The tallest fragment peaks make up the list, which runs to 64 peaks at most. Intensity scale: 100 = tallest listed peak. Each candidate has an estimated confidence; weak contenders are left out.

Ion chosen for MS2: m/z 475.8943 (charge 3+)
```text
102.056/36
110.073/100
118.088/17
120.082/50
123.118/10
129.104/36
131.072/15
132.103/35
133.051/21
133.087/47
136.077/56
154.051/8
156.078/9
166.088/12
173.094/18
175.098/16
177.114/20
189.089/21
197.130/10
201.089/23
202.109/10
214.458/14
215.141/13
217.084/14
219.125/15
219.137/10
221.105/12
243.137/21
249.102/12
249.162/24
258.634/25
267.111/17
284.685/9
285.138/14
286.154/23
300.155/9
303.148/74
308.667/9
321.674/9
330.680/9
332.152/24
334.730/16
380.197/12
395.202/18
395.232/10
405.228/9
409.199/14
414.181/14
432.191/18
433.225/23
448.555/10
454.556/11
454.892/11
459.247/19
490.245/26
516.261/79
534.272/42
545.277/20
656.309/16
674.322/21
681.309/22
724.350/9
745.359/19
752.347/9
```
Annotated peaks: y_1 166.088 | y_2 303.148 | y_3 432.191 | y_4 545.277 | y_5 674.322 | y_6 745.359 | b_2 286.154 | b_3 433.225 | b_4 534.272 | b_5 681.309 | b_6 752.347 | y_2-H2O 285.138 | y_3-H2O 414.181 | y_5-H2O 656.309 | b_4-H2O 516.261 | b_4-H2O++ 258.634 | b_5-H2O++ 332.152 | a_3 405.228 | a_6 724.350 | prec-CH4SO+++ 454.556 | internal-AE-CO 173.094 | internal-AE 201.089 | internal-EI-CO 215.141 | internal-EI 243.137 | internal-EH-H2O 249.102 | internal-EH 267.111 | internal-IEH 380.197 | imm(E) 102.056 | imm(H) 110.073 | imm(F) 120.082 | prec-CH4SO+++ iso1 454.892
Leading candidate: REFTM[Oxidation]AEIEHF (0.99)
Modified residues: oxidation on M5
Elemental formula: C63H92N16O20S
Mass error: +15.1 ppm
Explained intensity: 58%
Backbone bonds with an ion: 9 of 10
Measured neutral mass: 1424.661 Da
Order taken from the database: R1-E2

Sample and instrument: Sample source (organism): Homo sapiens. Recorded for this sample: strain: HAP1; material: cultured cells; extract: HLA class I immunopeptides (W6/32 immunoprecipitation). The peptides were not produced by a protease digestion step. Instrument and fragmentation method: Q Exactive HF, HCD.